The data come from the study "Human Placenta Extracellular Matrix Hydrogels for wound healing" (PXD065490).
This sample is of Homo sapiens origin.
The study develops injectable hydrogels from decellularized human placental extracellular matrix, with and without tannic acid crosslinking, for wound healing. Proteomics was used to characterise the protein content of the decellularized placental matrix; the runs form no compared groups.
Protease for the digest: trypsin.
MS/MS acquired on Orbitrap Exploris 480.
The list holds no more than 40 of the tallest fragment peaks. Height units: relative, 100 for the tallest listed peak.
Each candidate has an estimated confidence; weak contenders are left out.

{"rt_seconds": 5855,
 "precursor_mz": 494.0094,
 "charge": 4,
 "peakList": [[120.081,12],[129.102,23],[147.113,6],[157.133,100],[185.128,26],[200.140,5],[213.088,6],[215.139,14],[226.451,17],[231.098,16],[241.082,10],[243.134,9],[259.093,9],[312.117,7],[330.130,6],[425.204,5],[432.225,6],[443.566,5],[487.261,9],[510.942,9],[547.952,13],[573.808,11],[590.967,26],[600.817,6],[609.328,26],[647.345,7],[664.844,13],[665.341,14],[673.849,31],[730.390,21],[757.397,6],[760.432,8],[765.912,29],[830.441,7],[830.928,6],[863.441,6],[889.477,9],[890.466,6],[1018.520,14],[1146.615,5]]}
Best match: ALEEALEAKEELERTNK
Match probability: 99%
Calculated monoisotopic mass: 1972.0113 Da
Mass error: -1.4 ppm
Share of listed intensity explained: 82%
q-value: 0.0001
From protein: Myosin-11 (MYH11, P35749)
Organism: Homo sapiens
Observed mass: 1972.008 Da
Peak labels: y1-H2O at 129.102; y1 at 147.113; a2 at 157.133; b2 at 185.128; AK internal at 200.140; LE-CO internal at 215.139; EE-CO internal at 231.098; EE-H2O internal at 241.082; LE internal at 243.134; EE internal at 259.093; EEA-H2O internal at 312.117; EEA internal at 330.130; b4-H2O at 425.204; y12^3+ at 487.261; y13^3+ at 510.942; y9^2+ at 573.808; y10-NH3^2+ at 600.817; y10^2+ at 609.328; y5 at 647.345; y11-H2O^2+ at 664.844; y11-NH3^2+ at 665.341; y11^2+ at 673.849; y12^2+ at 730.390; y13-NH3^2+ at 757.397; y6 at 760.432; y13^2+ at 765.912; y14^2+ at 830.441; y7 at 889.477; y8 at 1018.520; y9 at 1146.615